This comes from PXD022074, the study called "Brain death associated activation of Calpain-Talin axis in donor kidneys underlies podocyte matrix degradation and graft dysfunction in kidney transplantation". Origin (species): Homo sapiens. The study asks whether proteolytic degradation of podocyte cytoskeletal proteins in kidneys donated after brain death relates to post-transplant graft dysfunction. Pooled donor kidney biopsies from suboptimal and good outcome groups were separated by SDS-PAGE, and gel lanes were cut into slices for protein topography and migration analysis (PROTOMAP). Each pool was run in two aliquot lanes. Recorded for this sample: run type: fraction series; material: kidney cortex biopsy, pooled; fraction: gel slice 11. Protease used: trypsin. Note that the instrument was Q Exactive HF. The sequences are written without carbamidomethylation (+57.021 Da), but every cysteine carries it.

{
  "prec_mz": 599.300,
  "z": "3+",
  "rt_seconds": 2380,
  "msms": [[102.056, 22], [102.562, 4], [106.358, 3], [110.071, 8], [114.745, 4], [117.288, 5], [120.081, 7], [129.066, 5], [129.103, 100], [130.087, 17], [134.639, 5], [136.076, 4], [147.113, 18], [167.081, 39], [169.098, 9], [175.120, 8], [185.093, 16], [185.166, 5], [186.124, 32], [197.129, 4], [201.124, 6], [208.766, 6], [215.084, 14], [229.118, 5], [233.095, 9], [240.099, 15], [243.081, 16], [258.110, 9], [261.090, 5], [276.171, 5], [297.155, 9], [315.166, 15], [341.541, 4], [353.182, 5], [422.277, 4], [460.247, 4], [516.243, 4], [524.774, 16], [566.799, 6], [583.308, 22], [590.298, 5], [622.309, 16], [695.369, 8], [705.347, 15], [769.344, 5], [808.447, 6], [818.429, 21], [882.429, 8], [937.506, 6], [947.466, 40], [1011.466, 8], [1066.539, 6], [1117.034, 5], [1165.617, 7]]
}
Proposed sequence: EMEQIVEEEEKFKK
Conf.: confident, 99%
Elemental formula: C78H126N18O28S; Bonds covered: 7 of 13; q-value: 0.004; Order taken from the database: E1-M2, E3-I5, E9-K11, F12-K13
Ions assigned:
- 129.103: y1-H2O
- 583.308: y9²⁺
- 102.056: a1
- 147.113: y1
- 130.087: y1-NH3
- 243.081: b2-H2O
- 524.774: y8-H2O²⁺
- 233.095: a2
- 695.369: y11-NH3²⁺
- 120.081: immonium F
- 1165.617: y9
- 1066.539: y8
- 937.506: y7
- 808.447: y6
- 261.090: b2
- 422.277: y3
- 460.247: y7-H2O²⁺
Another precursor seems to contribute: GKELM(ox)WNFR [z=2] - y1 175.120, b2 186.124, b3 315.166, y4 622.309, y5 769.344, y6 882.429, y7 1011.466